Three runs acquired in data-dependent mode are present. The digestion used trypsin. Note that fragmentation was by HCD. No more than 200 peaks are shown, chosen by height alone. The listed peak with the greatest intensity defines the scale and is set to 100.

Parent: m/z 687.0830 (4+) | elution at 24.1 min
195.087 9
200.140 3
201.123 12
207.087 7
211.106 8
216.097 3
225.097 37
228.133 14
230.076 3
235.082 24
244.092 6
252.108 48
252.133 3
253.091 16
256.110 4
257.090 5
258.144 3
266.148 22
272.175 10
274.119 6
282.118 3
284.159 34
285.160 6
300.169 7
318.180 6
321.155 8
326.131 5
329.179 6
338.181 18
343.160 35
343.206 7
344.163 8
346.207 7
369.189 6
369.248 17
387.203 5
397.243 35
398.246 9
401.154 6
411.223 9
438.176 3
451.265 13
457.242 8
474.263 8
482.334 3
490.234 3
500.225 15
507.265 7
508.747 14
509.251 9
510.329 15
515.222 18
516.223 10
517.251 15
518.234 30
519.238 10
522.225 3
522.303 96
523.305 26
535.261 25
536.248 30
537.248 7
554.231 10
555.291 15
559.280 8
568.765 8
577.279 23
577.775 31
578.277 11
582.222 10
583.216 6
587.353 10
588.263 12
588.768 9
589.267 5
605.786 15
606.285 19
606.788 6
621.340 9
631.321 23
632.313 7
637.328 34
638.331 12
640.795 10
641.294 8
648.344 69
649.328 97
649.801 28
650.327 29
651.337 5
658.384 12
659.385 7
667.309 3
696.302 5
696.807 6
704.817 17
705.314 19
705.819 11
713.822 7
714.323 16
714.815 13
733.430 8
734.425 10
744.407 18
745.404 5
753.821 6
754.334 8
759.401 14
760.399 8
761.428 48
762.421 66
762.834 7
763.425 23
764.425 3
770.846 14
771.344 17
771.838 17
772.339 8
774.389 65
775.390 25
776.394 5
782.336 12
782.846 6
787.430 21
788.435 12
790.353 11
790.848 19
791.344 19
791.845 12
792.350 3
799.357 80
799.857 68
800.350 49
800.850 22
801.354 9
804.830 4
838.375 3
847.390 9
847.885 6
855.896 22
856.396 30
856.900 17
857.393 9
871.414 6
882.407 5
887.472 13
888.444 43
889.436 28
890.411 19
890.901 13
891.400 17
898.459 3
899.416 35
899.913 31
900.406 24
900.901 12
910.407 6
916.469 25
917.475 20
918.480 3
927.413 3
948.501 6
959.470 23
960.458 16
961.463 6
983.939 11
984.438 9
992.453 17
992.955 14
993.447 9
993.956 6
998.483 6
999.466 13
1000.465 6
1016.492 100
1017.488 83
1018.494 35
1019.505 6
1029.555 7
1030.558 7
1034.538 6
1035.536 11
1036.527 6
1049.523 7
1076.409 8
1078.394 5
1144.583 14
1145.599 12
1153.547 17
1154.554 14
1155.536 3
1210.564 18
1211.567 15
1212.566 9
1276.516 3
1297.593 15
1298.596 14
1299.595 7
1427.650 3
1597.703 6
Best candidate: NHPSVIIWSLGNESGHGANHDALYR at M+1 (uncertain)
Measured neutral mass: 2744.303 Da (M+1 peak)
Assignments:
338.181	y2
451.265	y3
522.303	y4
637.328	y5
774.389	y6
959.470	y8
1016.492	y9
508.747	y9++
1153.547	y10
577.279	y10++
1210.564	y11
605.786	y11++
1297.593	y12
713.822	y13++
770.846	y14++
1597.703	y15
799.357	y15++
855.896	y16++
899.416	y17++
992.453	y18++
252.108	b2
535.261	b5
648.344	b6
761.428	b7
1034.538	b9
321.155	y2-NH3
998.483	y9-H2O
999.466	y9-NH3
568.765	y10-NH3++
640.795	y12-NH3++
704.817	y13-H2O++
705.314	y13-NH3++
790.353	y15-H2O++
790.848	y15-NH3++
847.390	y16-NH3++
890.411	y17-H2O++
890.901	y17-NH3++
983.939	y18-NH3++
235.082	b2-NH3
517.251	b5-H2O
518.234	b5-NH3
631.321	b6-NH3
744.407	b7-NH3
507.265	a5
733.430	a7
195.087	internal GH
201.123	internal SL
216.097	internal NE-CO
225.097	internal HD-CO
244.092	internal NE
253.091	internal HD
258.144	internal SLG
266.148	internal PSV-H2O
272.175	internal IW-CO
274.119	internal WS
282.118	internal SGH
284.159	internal PSV
300.169	internal IW
369.189	internal IWS-H2O
387.203	internal IWS
397.243	internal PSVI
510.329	internal PSVII
285.160	internal PSV iso1
398.246	internal PSVI iso1
509.251	y9++ iso1
519.238	b5-NH3 iso1
523.305	y4 iso1
577.775	y10++ iso1
578.277	y10++ iso2
606.285	y11++ iso1
606.788	y11++ iso2
638.331	y5 iso1
641.294	y12-NH3++ iso1
705.819	y13-NH3++ iso1
714.323	y13++ iso1
745.404	b7-NH3 iso1
771.344	y14++ iso1
771.838	y14++ iso2
772.339	y14++ iso3
775.390	y6 iso1
776.394	y6 iso2
791.344	y15-NH3++ iso1
791.845	y15-NH3++ iso2
792.350	y15-NH3++ iso3
799.857	y15++ iso1
847.885	y16-NH3++ iso1
856.396	y16++ iso1
856.900	y16++ iso2
891.400	y17-NH3++ iso1
899.913	y17++ iso1
984.438	y18-NH3++ iso1
992.955	y18++ iso1
1000.465	y9-NH3 iso1
1017.488	y9 iso1
1018.494	y9 iso2
1019.505	y9 iso3
1035.536	b9 iso1
1154.554	y10 iso1
1211.567	y11 iso1
1212.566	y11 iso2
1298.596	y12 iso1
1299.595	y12 iso2